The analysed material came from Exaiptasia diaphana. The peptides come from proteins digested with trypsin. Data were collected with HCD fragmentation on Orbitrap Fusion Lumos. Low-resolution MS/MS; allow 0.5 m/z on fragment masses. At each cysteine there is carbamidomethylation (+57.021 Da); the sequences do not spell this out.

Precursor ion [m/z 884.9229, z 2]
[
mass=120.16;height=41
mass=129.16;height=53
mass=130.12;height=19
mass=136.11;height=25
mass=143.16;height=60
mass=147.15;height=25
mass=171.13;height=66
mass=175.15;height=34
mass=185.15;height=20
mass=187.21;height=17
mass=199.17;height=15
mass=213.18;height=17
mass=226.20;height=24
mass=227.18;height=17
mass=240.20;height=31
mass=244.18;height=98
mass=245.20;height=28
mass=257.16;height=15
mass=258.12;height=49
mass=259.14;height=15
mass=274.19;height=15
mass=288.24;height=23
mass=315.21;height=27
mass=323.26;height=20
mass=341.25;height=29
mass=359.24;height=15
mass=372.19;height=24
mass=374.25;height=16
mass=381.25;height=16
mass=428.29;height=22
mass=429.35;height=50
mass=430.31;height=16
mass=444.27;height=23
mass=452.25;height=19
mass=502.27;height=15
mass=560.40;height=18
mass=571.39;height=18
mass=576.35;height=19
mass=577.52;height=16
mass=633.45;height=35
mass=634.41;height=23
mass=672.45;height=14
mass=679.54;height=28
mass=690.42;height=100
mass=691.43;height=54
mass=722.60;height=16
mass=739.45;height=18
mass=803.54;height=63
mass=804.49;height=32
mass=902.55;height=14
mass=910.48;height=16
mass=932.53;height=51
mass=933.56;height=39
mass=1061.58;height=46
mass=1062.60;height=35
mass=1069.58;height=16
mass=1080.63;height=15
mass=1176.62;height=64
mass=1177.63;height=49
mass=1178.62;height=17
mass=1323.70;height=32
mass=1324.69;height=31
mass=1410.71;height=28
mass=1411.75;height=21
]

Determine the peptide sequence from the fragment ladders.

A neutral mass of 1767.831 Da follows from the precursor at m/z 884.9229 with charge 2+.

y series, C-terminal residue first, counted from water plus a proton (19.018):
y1 147.15: +128.13 = K/Q
y2 244.18: +97.03 = P
y3 315.21: +71.03 = A
y4 372.19: +56.98 = G
y5 429.35: +57.16 = G
y6 576.35: +147.00 = F
y7 633.45: +57.10 = G
y8 690.42: +56.97 = G
y9 803.54: +113.12 = L/I
y10 932.53: +128.99 = E
y11 1061.58: +129.05 = E
y12 1176.62: +115.04 = D
y13 1323.70: +147.08 = F
y14 1410.71: +87.01 = S
MH+ - last y ion: 358.13 = a gap, not read here

b series, reading in from the N-terminus, initial value a proton (1.007):
b2 171.13: +170.12 = a gap that may be A + V, or G + L/I (this step gives no order)
b3 258.12: +86.99 = S
b4 359.24: +101.12 = T

The steps fix {170.12}STSFDEELGGFGGAP(K/Q), where a mass stands for residues that they leave open. I and L are not distinguished.

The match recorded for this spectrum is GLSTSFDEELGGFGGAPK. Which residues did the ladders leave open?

170.12 Da is GL, whose residues add up to 170.106.
The peptide's calculated mass is 1767.832 Da.

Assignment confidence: high, 99%
Peaks accounted for: 120.16 = imm F | 129.16 = y1-H2O | 143.16 = a2 | 147.15 = y1 | 171.13 = b2 | 226.20 = y2-H2O | 240.20 = b3-H2O | 244.18 = y2 | 258.12 = b3 | 315.21 = y3 | 341.25 = b4-H2O | 359.24 = b4 | 372.19 = y4 | 428.29 = b5-H2O | 429.35 = y5 | 430.31 = y5 iso1 | 576.35 = y6 | 633.45 = y7 | 672.45 = y8-H2O | 690.42 = y8 | 691.43 = y8 iso1 | 803.54 = y9 | 804.49 = y9 iso1 | 932.53 = y10 | 933.56 = y10 iso1 | 1061.58 = y11 | 1062.60 = y11 iso1 | 1176.62 = y12 | 1177.63 = y12 iso1 | 1323.70 = y13 | 1324.69 = y13 iso1 | 1410.71 = y14 | 1411.75 = y14 iso1